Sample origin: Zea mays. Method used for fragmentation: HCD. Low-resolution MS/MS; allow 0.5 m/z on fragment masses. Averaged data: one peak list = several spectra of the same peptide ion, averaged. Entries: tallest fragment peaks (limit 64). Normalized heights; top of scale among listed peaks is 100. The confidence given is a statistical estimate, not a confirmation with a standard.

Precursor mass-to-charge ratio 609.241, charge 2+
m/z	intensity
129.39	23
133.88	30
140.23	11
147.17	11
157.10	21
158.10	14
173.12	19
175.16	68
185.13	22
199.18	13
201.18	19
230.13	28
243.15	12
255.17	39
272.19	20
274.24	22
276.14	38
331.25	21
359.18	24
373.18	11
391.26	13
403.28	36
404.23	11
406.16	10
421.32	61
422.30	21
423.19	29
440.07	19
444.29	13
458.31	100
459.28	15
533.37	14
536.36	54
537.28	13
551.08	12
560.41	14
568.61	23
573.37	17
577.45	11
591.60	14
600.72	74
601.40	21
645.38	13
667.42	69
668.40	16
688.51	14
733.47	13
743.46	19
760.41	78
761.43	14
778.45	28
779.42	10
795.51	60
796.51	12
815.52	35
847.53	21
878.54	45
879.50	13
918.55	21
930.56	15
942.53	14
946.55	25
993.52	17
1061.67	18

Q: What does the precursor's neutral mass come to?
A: Evaluating 2 × (m/z − 1.00728) gives 1216.467 Da.

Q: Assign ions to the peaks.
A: precursor-H2O++ (600.72), y5 (667.42), y1 (175.16), y3 (421.32), y6 (795.51), y4 (536.36), b2 (276.14), y3-H2O (403.28), b3 (423.19), y6-NH3 (778.45), y2 (274.24), y1-H2O (157.10), y3 isotope (422.30), y5 isotope (668.40), y7 (942.53), y4 isotope (537.28), y6 isotope (796.51), b4 (551.08), y3-H2O isotope (404.23), y6-NH3 isotope (779.42)

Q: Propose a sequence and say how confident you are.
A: C[Carbamidomethyl]DM[Oxidation]QMDFVR (prob. 0.99)

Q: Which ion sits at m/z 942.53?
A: m/z 942.53 = y7; the last 7 residues (MQMDFVR), charge 1+.

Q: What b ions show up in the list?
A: b2, b3 and b4.

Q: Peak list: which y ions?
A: y1, y2, y3, y4, y5, y6 and y7.